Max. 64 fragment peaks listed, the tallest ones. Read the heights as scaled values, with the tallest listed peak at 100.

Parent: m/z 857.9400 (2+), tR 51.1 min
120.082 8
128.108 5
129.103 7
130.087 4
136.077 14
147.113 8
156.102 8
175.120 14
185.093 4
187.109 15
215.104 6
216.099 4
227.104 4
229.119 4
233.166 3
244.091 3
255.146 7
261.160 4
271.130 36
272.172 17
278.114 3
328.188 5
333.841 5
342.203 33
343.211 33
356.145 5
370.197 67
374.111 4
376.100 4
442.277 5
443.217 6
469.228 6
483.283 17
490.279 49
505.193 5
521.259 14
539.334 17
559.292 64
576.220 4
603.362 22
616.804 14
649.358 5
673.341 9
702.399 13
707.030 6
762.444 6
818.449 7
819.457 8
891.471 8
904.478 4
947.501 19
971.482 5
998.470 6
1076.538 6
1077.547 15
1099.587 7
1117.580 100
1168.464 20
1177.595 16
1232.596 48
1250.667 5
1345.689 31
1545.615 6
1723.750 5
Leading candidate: [+42.0106]-IDVLDPEELKSESAK [99%]
Modifications: acetylation on the N-terminus | Molecular formula: C74H123N17O29 | Calculated mass: 1713.8673 Da | Precursor error: -1.1 ppm | Share of listed intensity explained: 60% | Species: Homo sapiens | Stretches of unproven order: P6-E7, S11-A14
Ions assigned:
128.108	a1
129.103	y1-18
130.087	y1-17
147.113	y1
156.102	b1
187.109	DV-28 internal
215.104	DV internal
227.104	PE internal
229.119	LD internal
271.130	b2
328.188	DVL internal
342.203	a3
356.145	PEE internal
370.197	b3
443.217	DVLD internal
469.228	PEEL internal
483.283	b4
521.259	y5
559.292	y10^2
616.804	y11^2
649.358	y6
673.341	y12^2
762.444	y7
891.471	y8
1117.580	y10
1177.595	b10-17
1232.596	y11
1345.689	y12

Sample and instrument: Organism: Homo sapiens. Digested with trypsin. Fragmentation was carried out by HCD.